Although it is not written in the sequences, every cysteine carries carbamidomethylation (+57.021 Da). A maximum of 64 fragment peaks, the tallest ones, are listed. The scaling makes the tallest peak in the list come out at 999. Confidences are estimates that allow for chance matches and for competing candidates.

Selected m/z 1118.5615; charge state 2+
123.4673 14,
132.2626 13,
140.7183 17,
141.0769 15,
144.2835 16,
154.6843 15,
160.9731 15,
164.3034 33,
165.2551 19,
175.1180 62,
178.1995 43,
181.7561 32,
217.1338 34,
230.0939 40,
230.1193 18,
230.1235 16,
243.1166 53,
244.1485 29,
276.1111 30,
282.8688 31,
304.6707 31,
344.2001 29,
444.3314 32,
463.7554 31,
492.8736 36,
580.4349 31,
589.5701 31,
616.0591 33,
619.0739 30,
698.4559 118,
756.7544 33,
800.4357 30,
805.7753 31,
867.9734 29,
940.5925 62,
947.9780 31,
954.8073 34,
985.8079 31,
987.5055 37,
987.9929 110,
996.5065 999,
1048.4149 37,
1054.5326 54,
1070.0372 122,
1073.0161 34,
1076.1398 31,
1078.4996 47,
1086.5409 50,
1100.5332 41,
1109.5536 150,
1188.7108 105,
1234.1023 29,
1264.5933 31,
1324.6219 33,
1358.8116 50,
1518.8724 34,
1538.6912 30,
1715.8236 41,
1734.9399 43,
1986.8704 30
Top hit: PFPCSECGLTFNKPLSLLR - confident
Modifications: only the fixed ones
Chemical formula: C100H158N26O28S2
Monoisotopic mass: 2235.1180 Da
Share of listed intensity explained: 61%
Observed mass: 2235.108 Da
Order not fixed by the main ion series: S5-E6, G8-L9, T10-F11, N12-K13, P14-L18
Interpreted peaks:
175.1180,y1
217.1338,a2
698.4559,y6
867.9734,y15++
940.5925,y8
947.9780,y16++
987.5055,y17-H2O++
987.9929,y17-NH3++
996.5065,y17++
1048.4149,b9
1070.0372,y18++
1109.5536,precursor-H2O++
1188.7108,y10
1358.8116,y12
1518.8724,y13
1538.6912,b13
1734.9399,y15

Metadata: For these spectra the fragmentation method was HCD. These are synthetic peptides, not a digest.